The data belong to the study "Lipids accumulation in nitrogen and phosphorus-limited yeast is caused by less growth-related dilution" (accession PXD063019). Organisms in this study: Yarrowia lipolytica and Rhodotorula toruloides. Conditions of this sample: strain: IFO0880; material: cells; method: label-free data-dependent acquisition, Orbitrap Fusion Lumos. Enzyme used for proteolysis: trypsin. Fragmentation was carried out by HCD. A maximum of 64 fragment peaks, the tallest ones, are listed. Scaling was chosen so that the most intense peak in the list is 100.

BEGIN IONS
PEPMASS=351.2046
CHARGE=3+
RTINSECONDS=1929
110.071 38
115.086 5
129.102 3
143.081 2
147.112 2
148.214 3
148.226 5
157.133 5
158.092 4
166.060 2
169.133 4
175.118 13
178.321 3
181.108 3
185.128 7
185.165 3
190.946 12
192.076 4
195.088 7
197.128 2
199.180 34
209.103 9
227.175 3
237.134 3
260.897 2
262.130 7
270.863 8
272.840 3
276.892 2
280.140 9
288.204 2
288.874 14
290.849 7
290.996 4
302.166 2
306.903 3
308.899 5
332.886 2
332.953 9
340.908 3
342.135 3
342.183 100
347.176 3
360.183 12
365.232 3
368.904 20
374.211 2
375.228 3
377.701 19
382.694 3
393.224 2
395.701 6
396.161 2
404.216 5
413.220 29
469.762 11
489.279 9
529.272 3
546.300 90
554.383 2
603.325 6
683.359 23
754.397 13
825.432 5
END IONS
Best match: LIAAHGNSLR
Probability correct: 99%
Not ruled out: nothing close
Calculated monoisotopic mass: 1050.5934 Da; Mass error: -1.4 ppm; Matched intensity: 72%; Peptide ends: one end was not made by the enzyme; Residues the ladder does not order: N7-S8
Matched peaks:
mz,ion
175.12,y1
288.20,y2
489.28,y4
546.30,y5
683.36,y6
342.18,y6++
754.40,y7
377.70,y7++
825.43,y8
413.22,y8++
469.76,y9++
227.18,b2
158.09,y1-NH3
529.27,y5-NH3
404.22,y8-H2O++
199.18,a2
115.09,internal AA-CO
143.08,internal AA
157.13,internal IA-CO
181.11,internal AH-CO
185.13,internal IA
195.09,internal HG
209.10,internal AH
280.14,internal AAH
393.22,internal IAAH
396.16,internal HGNS
110.07,immonium H